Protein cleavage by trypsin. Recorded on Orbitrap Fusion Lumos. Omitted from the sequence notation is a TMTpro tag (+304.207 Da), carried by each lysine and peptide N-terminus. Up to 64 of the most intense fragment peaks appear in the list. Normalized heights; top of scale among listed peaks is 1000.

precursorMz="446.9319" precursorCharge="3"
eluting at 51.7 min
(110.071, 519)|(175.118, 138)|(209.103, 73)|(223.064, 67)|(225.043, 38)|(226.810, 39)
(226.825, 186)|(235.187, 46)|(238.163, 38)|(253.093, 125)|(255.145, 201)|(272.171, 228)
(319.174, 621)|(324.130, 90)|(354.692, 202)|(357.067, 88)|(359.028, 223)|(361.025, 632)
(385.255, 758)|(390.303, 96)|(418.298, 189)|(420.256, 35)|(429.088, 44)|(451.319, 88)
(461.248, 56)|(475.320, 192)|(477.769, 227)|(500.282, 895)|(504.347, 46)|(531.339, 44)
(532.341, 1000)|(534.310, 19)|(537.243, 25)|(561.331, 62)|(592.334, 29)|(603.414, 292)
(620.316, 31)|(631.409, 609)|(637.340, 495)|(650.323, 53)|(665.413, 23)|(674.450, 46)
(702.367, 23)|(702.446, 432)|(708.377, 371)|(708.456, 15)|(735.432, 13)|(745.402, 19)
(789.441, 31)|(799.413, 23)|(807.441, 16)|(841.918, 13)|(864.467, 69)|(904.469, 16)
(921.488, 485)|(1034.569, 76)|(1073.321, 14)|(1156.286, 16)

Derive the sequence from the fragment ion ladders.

Precursor: m/z 446.9319; charge: 3+; neutral mass: 1337.774 Da.

The y ladder begins at 19.018 (water plus a proton) and is read from the C-terminus:
y1 175.118: +156.100 = R
y2 272.171: +97.053 = P
y3 385.255: +113.084 = L/I
y4 500.282: +115.027 = D
y5 637.340: +137.058 = H
y6 708.377: +71.037 = A
y7 807.441: +99.064 = V
y8 864.467: +57.026 = G
y9 921.488: +57.021 = G
Subtract the last y ion from the whole peptide (MH+): 417.29 = L/I with the terminal +304.21

From the N-terminus, the b series, with one proton (1.007) as its origin:
b1 418.298: +417.291 = L/I with the terminal +304.21
b2 475.320: +57.022 = G
b3 532.341: +57.021 = G
b4 631.409: +99.068 = V
b5 702.446: +71.037 = A

The match is IGGVAHDLPR (calculated mass 1337.774 Da). The masses do not tell L from I, so that choice is not read from the ladders.

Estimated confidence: high
Peak labels:
110.07  imm H
175.12  y1
209.10  int(AH)
253.09  int(HD)
255.15  y2-NH3
272.17  y2
319.17  y5^2
324.13  int(AHD)
354.69  y6^2
385.26  y3
390.30  a1
418.30  b1
420.26  b6^2
461.25  y9^2
475.32  b2
477.77  b7^2
500.28  y4
504.35  a3
532.34  b3
534.31  b8^2
603.41  a4
620.32  y5-NH3
631.41  b4
637.34  y5
674.45  a5
702.45  b5
708.38  y6
789.44  y7-H2O
807.44  y7
864.47  y8
904.47  y9-NH3
921.49  y9